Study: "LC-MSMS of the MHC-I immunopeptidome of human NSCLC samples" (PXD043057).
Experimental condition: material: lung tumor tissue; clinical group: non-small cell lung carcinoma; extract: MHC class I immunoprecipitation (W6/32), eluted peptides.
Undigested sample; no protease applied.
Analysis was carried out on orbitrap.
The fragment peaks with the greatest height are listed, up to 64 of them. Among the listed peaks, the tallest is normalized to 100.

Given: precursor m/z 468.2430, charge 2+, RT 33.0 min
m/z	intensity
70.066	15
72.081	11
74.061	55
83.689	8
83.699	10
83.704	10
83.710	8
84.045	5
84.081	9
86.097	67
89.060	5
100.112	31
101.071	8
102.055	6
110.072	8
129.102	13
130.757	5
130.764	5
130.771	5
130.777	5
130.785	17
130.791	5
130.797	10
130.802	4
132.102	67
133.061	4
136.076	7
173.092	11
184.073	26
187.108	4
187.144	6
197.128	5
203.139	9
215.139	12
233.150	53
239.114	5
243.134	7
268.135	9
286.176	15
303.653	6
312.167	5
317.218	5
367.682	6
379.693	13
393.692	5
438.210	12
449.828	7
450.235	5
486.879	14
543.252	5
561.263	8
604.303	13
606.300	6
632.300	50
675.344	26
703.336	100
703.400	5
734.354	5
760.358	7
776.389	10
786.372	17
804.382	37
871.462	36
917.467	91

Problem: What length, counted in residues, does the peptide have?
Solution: 9 residues.

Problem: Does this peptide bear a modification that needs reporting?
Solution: No modifications to list.

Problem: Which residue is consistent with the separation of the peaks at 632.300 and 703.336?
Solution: The gap amounts to 71.036; the matching residue is alanine (A) at residue mass 71.037.

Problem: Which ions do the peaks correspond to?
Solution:
| m/z | ion |
|---|---|
| 703.336 | b7 |
| 86.097 | Imm-L/I |
| 132.102 | y1 |
| 74.061 | Imm-T |
| 233.150 | y2 |
| 632.300 | b6 |
| 804.382 | b8 |
| 675.344 | a7 |
| 786.372 | b8-H2O |
| 286.176 | y3-H2O |
| 604.303 | a6 |
| 215.139 | y2-H2O |
| 173.092 | int(AT) |
| 776.389 | a8 |
| 561.263 | b5 |
| 102.055 | Imm-E |
| 393.692 | b8-H2O 2+ |
| 84.045 | Imm-E-H2O |
| 543.252 | b5-H2O |

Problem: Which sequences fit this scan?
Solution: {"SRETSAATL": "firm"}

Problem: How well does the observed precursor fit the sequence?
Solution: The calculated m/z equals 468.2433; accordingly, the error equals -0.6 ppm.

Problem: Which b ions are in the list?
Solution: b5, b6, b7 and b8.